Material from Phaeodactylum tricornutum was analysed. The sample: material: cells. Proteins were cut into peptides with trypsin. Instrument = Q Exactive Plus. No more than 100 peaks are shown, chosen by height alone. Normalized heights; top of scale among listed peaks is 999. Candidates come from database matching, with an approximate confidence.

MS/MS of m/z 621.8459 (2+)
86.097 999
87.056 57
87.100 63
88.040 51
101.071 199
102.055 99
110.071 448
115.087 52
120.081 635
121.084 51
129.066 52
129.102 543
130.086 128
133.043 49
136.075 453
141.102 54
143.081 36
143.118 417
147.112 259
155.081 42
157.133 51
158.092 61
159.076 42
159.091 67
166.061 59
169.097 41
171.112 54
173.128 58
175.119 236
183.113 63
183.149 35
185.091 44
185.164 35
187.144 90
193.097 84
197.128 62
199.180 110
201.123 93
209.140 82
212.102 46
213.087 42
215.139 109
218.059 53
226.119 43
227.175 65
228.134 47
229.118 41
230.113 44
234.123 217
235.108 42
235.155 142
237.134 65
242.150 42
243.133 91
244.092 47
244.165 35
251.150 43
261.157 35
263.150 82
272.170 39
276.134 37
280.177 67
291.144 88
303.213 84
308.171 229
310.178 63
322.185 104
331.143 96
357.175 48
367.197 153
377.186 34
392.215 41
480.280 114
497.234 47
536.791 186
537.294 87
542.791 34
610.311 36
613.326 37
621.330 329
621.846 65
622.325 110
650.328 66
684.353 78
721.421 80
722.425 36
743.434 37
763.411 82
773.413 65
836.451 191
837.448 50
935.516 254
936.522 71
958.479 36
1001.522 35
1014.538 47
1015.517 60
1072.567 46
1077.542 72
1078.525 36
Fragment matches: {"147.112": "y1 +K", "310.178": "y2 +Y", "367.197": "y3 +G", "480.280": "y4 +L", "721.421": "y7 +GAI", "836.451": "y8 +D", "935.516": "y9 +V", "1072.567": "y10 +H", "536.791": "y10++", "171.112": "b1 +(cam)-L", "308.171": "b2 +H", "650.328": "b6", "763.411": "b7 +I", "129.102": "y1-H2O", "130.086": "y1-NH3", "143.118": "a1", "280.177": "a2", "622.325": "a6", "613.326": "prec-NH3++", "621.846": "prec++", "101.071": "internal GA-CO", "129.066": "internal GA", "199.180": "internal IL-CO", "209.140": "internal HV-CO", "227.175": "internal IL", "237.134": "internal HV", "242.150": "internal GAI", "244.092": "internal DGA", "357.175": "internal DGAI", "86.097": "immonium L/I", "88.040": "immonium D", "110.071": "immonium H", "136.075": "immonium Y", "87.100": "immonium L/I M+1", "537.294": "y10++ M+1", "722.425": "y7 M+1", "837.448": "y8 M+1", "936.522": "y9 M+1"}
Candidates:
  (cam)-LHVDGAILGYK [probable, 90%]
Modified residues: carbamidomethylation on the N-terminus
Elemental formula: C57H91N15O16
Calculated monoisotopic mass: 1241.6768 Da
Precursor mass error: +0.3 ppm
Intensity explained: 56%
Backbone bonds with an ion: 9 of 10
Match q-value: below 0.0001
From protein: Uncharacterized protein (PHATRDRAFT_23687, B7GCP8)
Residues: 10-20
Taxon: Phaeodactylum tricornutum
Observed mass: 1241.677 Da
Order not shown by the fragments: G5-A6